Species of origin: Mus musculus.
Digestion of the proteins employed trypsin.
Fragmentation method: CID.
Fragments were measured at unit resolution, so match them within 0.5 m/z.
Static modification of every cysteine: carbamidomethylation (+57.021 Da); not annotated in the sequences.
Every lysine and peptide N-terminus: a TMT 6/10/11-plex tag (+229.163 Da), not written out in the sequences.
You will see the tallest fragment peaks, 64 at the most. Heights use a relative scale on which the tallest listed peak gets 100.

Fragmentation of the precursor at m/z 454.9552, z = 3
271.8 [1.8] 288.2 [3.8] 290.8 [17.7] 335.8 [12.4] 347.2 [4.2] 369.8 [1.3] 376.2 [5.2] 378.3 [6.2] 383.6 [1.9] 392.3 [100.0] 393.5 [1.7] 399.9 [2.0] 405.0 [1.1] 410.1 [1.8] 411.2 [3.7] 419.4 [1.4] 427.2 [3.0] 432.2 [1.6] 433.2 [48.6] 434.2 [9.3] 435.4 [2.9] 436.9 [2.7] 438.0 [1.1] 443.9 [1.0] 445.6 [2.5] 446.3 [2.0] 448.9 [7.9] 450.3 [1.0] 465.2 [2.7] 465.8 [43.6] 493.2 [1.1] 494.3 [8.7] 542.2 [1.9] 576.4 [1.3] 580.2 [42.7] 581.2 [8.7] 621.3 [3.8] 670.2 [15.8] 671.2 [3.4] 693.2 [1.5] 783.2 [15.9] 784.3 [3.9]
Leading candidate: AIQQLFGK [0.99]
Formula: C58[13C]8H109N13[15N]2O15
Calculated mass: 1361.8437 Da
Precursor mass error: +0.1 ppm
Bond coverage: 5 of 7
Protein match: Vacuolar protein sorting-associated protein 53 homolog (Vps53, Q8CCB4)
Residues: 103-110
Measured neutral mass: 1361.844 Da
Order not fixed by the main ion series: A1-Q3
Fragment ions:
ion	m/z
y3^2	290.8
b4^2	335.8
y4^2	347.2
y1	376.2
b5^2	392.3
y5^2	411.2
y2	433.2
y2 13C	434.2
b6^2	465.8
b7^2	494.3
y3	580.2
y3 13C	581.2
b4	670.2
b4 13C	671.2
b5	783.2
b5 13C	784.3